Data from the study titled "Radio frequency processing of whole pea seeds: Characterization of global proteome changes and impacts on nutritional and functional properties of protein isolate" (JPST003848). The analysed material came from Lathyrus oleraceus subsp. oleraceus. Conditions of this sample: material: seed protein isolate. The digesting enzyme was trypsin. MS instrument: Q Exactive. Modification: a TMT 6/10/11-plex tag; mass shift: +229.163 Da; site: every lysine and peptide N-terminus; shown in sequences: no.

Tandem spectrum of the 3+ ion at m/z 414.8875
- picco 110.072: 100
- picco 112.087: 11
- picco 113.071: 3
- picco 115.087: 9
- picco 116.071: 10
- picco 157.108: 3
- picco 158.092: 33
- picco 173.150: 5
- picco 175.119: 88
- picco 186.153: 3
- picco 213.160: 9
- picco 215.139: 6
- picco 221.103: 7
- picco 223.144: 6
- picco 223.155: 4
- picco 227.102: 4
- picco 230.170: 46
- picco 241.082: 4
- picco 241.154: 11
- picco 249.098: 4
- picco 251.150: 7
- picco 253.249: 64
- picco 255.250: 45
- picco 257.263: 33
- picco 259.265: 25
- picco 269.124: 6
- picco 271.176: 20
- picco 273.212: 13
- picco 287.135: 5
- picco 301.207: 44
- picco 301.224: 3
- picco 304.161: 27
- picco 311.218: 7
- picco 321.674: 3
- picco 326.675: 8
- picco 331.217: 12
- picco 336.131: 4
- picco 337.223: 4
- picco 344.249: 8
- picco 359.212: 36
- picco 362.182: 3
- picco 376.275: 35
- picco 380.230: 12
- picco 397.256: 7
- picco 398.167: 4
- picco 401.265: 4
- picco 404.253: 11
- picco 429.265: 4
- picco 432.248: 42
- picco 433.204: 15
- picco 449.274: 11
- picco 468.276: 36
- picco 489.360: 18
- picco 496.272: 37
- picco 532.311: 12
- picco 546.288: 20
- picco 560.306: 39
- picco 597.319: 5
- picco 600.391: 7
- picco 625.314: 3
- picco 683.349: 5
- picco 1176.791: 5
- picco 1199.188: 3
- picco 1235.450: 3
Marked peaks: y1 = 175.119; y2 = 304.161; y3 = 433.204; y4 = 546.288; y5 = 683.349; b1 = 301.207; b2 = 432.248; b3 = 560.306; y1-H2O = 157.108; y1-NH3 = 158.092; y2-NH3 = 287.135; a1 = 273.212; a2 = 404.253; a3 = 532.311; internal HL-CO = 223.155; internal HL = 251.150; H immonium = 110.072; R-NH3 immonium = 112.087; tag ion = 230.170
Call: AMQHLEER
Conf.: 99%
Runners-up: n/a
PTMs: only the fixed ones; Elemental formula: C49[13C]4H88N15[15N]O16S; Theoretical neutral mass: 1241.6389 Da; Mass error: +1.4 ppm; Matched intensity: 48%; Bonds covered: 7 of 7; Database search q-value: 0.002; Protein match: 1,4-alpha-glucan-branching enzyme 1, chloroplastic/amyloplastic (SBEI, Q41058); Position in protein: 733-740; Residues whose order the peaks leave open: none